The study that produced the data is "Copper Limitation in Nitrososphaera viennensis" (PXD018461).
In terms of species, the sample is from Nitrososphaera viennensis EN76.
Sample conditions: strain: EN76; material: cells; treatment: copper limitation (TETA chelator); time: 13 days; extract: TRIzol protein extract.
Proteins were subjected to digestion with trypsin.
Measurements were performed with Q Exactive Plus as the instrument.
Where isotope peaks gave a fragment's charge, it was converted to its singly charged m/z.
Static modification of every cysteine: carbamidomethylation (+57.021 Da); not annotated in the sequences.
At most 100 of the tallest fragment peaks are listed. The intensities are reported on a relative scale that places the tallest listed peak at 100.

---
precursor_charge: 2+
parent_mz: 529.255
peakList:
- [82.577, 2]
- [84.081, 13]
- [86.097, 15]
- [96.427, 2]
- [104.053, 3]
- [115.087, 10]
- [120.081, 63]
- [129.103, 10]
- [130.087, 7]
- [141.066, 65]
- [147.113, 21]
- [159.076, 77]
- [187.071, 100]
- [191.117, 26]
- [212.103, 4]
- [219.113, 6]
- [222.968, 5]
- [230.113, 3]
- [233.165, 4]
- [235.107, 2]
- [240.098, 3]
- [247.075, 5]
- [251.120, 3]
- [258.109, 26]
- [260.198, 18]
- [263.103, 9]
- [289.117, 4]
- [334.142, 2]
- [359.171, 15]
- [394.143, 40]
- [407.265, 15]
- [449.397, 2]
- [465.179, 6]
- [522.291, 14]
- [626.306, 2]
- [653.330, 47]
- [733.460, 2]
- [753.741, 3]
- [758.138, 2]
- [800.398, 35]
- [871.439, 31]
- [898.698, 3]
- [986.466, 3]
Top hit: ADAFMDFIK
Reliability: 99%
Competing matches: none close
Modifications: none
Chemical formula: C49H72N10O14S
Calculated mass: 1056.4950 Da
Matched intensity: 83%
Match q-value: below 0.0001
From protein: Translation initiation factor 2 subunit alpha (eIf-2a, A0A060HM31)
Location: 105-113
Protein's organism: Nitrososphaera viennensis
Residues whose order the peaks leave open: none
Ions assigned: imm. K-17 = 84.081, imm. L/I = 86.097, imm. M = 104.053, imm. F = 120.081, y1-18 = 129.103, y1-17 = 130.087, y1 = 147.113, a2 = 159.076, b2 = 187.071, internal-AF-28 = 191.117, internal-AF = 219.113, a3 = 230.113, internal-DF-28 = 235.107, b3-18 = 240.098, internal-MD = 247.075, b3 = 258.109, y2 = 260.198, internal-DF = 263.103, internal-DAF = 334.142, internal-FMD = 394.143, y3 = 407.265, internal-DAFM = 465.179, y4 = 522.291, y5 = 653.330, y6 = 800.398, y7 = 871.439, y8 = 986.466